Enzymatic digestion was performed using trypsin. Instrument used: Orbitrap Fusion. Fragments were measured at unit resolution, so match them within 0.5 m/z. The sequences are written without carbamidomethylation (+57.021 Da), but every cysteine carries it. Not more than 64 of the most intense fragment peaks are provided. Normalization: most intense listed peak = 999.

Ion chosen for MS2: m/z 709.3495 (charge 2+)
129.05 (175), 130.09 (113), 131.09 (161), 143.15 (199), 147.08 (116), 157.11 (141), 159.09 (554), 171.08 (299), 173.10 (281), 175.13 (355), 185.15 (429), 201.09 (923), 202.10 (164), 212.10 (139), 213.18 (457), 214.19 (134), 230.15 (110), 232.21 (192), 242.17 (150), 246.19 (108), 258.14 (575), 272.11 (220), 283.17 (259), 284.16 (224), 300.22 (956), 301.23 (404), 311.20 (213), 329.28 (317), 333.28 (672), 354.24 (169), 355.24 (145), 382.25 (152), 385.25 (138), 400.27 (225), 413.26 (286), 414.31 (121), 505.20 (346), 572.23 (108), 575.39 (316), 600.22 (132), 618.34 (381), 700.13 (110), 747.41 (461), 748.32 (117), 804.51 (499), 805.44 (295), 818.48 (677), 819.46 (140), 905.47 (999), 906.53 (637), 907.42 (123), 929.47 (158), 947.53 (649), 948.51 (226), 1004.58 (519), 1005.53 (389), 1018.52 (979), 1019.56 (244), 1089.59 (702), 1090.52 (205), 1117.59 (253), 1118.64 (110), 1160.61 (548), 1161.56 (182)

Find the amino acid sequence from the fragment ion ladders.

A precursor at m/z 709.3495 with charge 2+ means a neutral mass of 1416.684 Da.

The y ions, taken from the C-terminus, build up from water plus a proton (19.018):
y1 175.13: +156.11 = R
y2 232.21: +57.08 = G
y3 333.28: +101.07 = T
y5 505.20: +171.92 = possibly A + T, or D + G
y6 618.34: +113.14 = L/I
y7 747.41: +129.07 = E
y8 818.48: +71.07 = A
y9 947.53: +129.05 = E
y10 1018.52: +70.99 = A
y11 1089.59: +71.07 = A
y12 1160.61: +71.02 = A
From the last y ion to the whole peptide (MH+): 257.08 = possibly A + W, or C(+57.02) + P, or E + K/Q, or R + T

b ions: N-terminus first, starting mass one proton (1.007):
b2 159.09: +158.08 = possibly A + S, or G + T
b3 258.14: +99.05 = V
b4 329.28: +71.14 = A
b5 400.27: +70.99 = A

Sequence with mass gaps: <gap 158.08>VAAAEAEL<gap 171.92>TGR. Any L could be I.

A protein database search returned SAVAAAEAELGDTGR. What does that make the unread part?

- SA: calculated 158.069, observed 158.08
- GD: calculated 172.048, observed 171.92
Its calculated mass is 1416.684 Da, and the precursor gives 1416.684.

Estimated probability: 0.99
Peak assignments: 175.13 [y1] | 232.21 [y2] | 333.28 [y3] | 505.20 [y5] | 618.34 [y6] | 747.41 [y7] | 818.48 [y8] | 947.53 [y9] | 1018.52 [y10] | 1089.59 [y11] | 1160.61 [y12] | 159.09 [b2] | 258.14 [b3] | 329.28 [b4] | 400.27 [b5] | 157.11 [y1-H2O] | 929.47 [y9-H2O] | 311.20 [b4-H2O] | 382.25 [b5-H2O] | 131.09 [a2] | 230.15 [a3] | 748.32 [y7 13C] | 819.46 [y8 13C] | 948.51 [y9 13C] | 1019.56 [y10 13C] | 1090.52 [y11 13C] | 1161.56 [y12 13C]